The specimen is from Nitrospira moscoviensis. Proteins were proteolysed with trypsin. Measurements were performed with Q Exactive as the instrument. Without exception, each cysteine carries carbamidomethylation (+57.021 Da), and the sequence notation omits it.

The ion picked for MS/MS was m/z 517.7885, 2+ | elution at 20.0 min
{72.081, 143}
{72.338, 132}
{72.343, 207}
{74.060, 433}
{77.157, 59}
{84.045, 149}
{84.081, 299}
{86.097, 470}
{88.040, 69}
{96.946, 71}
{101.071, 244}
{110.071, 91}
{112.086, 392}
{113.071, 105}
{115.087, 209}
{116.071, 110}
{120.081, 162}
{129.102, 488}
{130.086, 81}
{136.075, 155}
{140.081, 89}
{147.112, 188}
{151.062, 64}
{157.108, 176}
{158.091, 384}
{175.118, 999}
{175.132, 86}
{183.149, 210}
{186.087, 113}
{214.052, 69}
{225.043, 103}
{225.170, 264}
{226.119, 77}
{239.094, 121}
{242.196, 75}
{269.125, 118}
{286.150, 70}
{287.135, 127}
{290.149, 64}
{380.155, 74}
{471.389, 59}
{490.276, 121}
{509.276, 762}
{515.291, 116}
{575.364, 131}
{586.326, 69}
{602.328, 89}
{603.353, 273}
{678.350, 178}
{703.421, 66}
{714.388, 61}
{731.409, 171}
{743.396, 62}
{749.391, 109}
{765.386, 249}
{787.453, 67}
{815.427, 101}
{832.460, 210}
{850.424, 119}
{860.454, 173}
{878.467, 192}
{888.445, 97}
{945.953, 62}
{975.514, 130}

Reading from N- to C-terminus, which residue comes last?
Arginine, R.

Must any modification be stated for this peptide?
No, there is none to report.

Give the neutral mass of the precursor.
It comes to 1033.562 Da, via (m/z − 1.00728) × 2.

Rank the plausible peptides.
RIYGLQER
Posterior probability: 99%

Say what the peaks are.
84.045 E-H2O immonium | 86.097 L/I immonium | 101.071 Q immonium | 112.086 R-NH3 immonium | 136.075 Y immonium | 157.108 y(1)-H2O | 158.091 y(1)-NH3 | 175.118 y(1) | 242.196 a(2) | 286.150 y(2)-H2O | 287.135 y(2)-NH3 | 490.276 b(4) | 509.276 p-NH3^2 | 575.364 a(5) | 586.326 b(5)-NH3 | 602.328 y(5) | 603.353 b(5) | 703.421 a(6) | 714.388 b(6)-NH3 | 731.409 b(6) | 765.386 y(6) | 832.460 a(7) | 860.454 b(7) | 878.467 y(7)

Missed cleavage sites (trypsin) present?
Uncut after R1; total 1.

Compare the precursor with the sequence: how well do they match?
The theoretical value, m/z 517.7907, yields a relative error of -4.3 ppm.

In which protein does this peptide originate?
Small ribosomal subunit protein uS4 (rpsD, A0A0K2G9P3), residues 65 to 72.

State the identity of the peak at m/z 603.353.
For m/z 603.353, the assignment is b(5): the first 5 residues (RIYGL), charge 1+.